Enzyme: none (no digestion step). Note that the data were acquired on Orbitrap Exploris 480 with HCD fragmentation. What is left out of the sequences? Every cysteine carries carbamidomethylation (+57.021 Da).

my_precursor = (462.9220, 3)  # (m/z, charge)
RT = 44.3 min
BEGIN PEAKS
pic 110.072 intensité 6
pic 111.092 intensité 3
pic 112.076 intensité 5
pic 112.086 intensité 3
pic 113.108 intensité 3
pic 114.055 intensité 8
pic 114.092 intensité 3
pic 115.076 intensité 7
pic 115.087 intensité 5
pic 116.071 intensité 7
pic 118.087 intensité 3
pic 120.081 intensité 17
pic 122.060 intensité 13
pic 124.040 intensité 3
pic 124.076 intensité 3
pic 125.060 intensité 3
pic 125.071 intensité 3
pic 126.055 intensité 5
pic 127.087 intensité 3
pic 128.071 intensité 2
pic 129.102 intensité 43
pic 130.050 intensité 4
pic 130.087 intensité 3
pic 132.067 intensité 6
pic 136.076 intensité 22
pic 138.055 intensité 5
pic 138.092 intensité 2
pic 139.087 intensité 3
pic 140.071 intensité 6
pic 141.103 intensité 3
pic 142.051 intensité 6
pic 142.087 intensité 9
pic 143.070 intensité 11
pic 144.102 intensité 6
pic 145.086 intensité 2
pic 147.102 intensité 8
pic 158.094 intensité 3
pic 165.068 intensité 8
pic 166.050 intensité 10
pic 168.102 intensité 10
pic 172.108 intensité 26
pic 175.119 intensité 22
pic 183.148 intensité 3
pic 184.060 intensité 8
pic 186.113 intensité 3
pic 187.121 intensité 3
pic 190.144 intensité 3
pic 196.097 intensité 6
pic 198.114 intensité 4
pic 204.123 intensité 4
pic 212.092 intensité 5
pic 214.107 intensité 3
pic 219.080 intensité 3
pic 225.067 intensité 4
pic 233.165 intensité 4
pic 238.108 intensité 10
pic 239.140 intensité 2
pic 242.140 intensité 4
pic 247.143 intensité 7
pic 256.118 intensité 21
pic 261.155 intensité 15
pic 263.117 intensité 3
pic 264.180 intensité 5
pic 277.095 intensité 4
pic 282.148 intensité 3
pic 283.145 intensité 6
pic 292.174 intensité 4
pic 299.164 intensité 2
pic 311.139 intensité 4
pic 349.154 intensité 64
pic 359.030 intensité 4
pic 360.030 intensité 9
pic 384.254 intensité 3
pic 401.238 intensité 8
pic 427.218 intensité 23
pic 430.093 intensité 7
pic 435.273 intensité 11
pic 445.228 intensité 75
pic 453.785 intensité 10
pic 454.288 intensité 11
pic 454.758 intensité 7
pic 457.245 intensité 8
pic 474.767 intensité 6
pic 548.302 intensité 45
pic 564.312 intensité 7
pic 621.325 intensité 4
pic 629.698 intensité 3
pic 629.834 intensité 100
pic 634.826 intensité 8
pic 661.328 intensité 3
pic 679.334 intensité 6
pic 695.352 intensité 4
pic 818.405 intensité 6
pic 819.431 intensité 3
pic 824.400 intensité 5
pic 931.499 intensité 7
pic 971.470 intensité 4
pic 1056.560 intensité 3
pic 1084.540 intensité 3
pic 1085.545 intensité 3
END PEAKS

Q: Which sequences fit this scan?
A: KYFIRDEFLR
Probability: 99%

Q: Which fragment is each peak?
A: immonium R-NH3 (112.086); immonium F (120.081); immonium Y (136.076); y1-NH3 (158.094); y1 (175.119); y3 (435.273); precursor-NH3^3+ (457.245); y7^2+ (474.767); y8^2+ (548.302); y4 (564.312); y9-NH3^2+ (621.325); y9^2+ (629.834); y5-H2O (661.328); y7-NH3 (931.499)

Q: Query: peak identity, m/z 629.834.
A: The ion observed at m/z 629.834 is y9^2+. It represents the last 9 residues (YFIRDEFLR), charge 2+.

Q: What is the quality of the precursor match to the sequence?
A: m/z calculated: 462.9225. Resulting error: -1.0 ppm.

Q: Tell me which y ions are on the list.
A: y1, y3, y4, y7, y8 and y9.

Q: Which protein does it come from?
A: Guanine nucleotide-binding protein G(s) subunit alpha isoforms short (GNAS, P63092), residues 338 to 347.